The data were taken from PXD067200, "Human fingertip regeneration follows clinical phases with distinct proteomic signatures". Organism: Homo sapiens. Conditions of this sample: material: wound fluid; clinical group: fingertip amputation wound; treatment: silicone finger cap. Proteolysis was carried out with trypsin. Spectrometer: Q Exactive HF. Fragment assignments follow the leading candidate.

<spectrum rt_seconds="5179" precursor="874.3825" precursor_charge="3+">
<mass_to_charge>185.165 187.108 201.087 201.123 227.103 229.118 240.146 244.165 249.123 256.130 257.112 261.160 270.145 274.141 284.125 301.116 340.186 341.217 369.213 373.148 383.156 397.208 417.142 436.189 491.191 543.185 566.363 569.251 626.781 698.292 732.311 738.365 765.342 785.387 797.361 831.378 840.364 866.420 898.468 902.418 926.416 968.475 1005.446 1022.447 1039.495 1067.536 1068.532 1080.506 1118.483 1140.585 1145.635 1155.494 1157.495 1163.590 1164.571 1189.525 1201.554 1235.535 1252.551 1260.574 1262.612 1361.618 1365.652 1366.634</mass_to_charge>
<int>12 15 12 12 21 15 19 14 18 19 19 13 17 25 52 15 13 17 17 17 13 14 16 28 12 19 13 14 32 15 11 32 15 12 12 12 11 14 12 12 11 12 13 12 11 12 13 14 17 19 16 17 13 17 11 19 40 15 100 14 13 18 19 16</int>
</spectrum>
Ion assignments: 738.365 y6, 1155.494 y10, 1252.551 y11 +P, 626.781 y11^2, 257.112 b2 +[+27.9949]-DL, 417.142 b3 +C[+57.0215], 187.108 y2-17, 569.251 y10-18^2, 229.118 a2, 256.130 int(SVS-18), 274.141 int(SVS)
First choice: [+27.9949]-DLC[+57.0215]GC[+57.0215]YSVSSVLPGC[+57.0215]AEPWNHGK (less likely, 35%) or something unlisted (more likely than not, 65%)
Neutral mass: 2620.126 Da